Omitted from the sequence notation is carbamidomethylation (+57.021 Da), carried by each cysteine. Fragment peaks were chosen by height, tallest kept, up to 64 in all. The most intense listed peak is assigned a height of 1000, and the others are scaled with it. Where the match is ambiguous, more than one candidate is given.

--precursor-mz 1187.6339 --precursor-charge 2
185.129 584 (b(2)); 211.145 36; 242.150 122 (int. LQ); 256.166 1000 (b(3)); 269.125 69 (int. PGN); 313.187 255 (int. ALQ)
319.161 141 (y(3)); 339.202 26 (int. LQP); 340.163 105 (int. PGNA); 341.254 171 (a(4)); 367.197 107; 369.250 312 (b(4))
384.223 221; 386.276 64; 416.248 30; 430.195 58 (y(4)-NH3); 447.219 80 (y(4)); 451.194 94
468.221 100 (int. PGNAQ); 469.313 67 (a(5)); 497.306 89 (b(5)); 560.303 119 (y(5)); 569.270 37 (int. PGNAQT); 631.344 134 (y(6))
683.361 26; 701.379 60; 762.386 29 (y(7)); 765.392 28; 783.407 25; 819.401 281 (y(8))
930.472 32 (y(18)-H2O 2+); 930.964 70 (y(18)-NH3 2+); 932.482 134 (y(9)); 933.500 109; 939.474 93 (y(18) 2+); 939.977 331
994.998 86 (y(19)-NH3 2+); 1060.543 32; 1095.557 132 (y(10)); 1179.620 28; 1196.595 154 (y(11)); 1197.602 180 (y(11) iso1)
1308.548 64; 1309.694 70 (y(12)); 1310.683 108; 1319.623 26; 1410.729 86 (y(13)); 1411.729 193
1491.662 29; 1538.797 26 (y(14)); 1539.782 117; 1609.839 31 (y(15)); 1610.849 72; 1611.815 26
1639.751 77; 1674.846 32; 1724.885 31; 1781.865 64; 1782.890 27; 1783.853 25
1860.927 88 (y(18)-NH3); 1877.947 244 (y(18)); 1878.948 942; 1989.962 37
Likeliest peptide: ALALQPGNAQTLTYLGMALQGDK
Estimated probability: 90%
Theoretical neutral mass: 2373.2362 Da
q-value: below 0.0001
Order taken from the database: A1-L2, P6-N8, G21-K23

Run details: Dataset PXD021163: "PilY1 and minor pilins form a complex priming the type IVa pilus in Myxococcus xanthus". The sample was taken from Myxococcus xanthus DK 1622. Conditions of this sample: strain: DK1622 derivative. Digested with trypsin. The instrument used was Q Exactive.